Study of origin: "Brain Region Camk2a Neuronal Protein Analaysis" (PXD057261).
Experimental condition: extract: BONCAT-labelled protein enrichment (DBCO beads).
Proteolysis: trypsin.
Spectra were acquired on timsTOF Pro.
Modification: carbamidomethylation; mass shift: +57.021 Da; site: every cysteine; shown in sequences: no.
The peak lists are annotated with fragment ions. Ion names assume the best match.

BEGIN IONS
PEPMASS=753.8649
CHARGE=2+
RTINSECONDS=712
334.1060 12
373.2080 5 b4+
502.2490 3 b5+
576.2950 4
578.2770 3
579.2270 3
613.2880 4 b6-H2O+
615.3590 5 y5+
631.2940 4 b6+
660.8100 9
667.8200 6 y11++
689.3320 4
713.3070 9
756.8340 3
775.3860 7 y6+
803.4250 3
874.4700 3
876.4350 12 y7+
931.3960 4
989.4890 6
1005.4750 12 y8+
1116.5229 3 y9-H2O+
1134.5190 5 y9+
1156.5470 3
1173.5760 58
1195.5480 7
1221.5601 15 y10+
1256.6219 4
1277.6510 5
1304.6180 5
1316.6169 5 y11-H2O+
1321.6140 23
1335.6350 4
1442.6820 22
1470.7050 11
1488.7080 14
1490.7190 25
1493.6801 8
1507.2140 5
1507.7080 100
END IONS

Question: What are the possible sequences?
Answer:
- ATLSEETCQQLAR (prob. 99%)